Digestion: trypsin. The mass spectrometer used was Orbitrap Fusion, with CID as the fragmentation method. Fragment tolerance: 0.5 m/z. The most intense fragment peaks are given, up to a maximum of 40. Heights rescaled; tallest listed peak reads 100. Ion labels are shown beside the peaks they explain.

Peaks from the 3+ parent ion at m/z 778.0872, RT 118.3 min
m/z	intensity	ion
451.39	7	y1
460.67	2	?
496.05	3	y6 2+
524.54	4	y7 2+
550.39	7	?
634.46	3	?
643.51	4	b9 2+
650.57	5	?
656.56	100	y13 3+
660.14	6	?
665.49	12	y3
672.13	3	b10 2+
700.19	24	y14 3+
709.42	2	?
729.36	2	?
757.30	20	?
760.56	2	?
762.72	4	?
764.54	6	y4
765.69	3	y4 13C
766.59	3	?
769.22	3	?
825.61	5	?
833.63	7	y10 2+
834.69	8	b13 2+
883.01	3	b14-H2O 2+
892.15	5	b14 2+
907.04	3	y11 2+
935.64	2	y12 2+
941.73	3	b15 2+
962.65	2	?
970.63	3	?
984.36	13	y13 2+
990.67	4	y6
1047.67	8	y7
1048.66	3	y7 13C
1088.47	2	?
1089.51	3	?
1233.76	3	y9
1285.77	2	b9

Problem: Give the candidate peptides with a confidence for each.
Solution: FSMPGFK(tmtpro)GEGPEVDVK(tmtpro) (99%)

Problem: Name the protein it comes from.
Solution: Neuroblast differentiation-associated protein AHNAK (AHNAK, Q09666), residues 1390 to 1405.

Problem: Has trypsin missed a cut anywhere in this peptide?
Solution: Cleavage did not occur after K7; the total is 1.

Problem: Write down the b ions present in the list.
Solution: b9, b10, b13, b14 and b15.

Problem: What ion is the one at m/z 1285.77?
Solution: Identity of m/z 1285.77: b9 - the first 9 residues (FSMPGFKGE), charge 1+.